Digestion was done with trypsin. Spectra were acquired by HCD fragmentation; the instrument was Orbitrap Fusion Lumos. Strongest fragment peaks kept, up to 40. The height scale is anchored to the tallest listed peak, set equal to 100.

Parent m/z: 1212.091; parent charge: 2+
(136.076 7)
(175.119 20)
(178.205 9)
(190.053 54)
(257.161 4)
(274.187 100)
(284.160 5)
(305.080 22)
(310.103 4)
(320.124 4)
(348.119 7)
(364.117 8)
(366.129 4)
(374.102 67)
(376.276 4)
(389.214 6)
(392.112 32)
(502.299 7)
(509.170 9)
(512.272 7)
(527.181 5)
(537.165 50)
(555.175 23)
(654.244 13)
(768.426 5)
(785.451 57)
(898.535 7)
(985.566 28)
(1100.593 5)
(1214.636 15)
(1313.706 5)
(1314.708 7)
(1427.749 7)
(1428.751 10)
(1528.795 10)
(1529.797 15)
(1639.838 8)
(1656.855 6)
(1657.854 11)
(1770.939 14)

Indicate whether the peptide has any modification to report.
Yes, it bears acetylation on the N-terminus and oxidation on M1.

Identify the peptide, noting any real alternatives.
(+42.01)-M(+15.99)DSYVIQTNVNDSLPSVLDVR
Confidence: 0.99
Other contenders: none

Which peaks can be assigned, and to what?
136.076  imm. Y
175.119  y1
190.053  b1
257.161  y2-NH3
274.187  y2
284.160  int. PSV
305.080  b2
348.119  int. DSY-H2O
364.117  a3
366.129  int. DSY
374.102  b3-H2O
389.214  y3
392.112  b3
502.299  y4
512.272  int. PSVLD
527.181  a4
537.165  b4-H2O
555.175  b4
654.244  b5
768.426  y7-NH3
785.451  y7
898.535  y8
985.566  y9
1100.593  y10
1214.636  y11
1313.706  y12
1314.708  y12 isotope
1427.749  y13
1428.751  y13 isotope
1528.795  y14
1529.797  y14 isotope
1639.838  y15-NH3
1656.855  y15
1657.854  y15 isotope

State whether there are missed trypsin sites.
The peptide contains none.

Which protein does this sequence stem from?
Tyrosine aminotransferase (Tat, Q8QZR1), residues 1 to 21.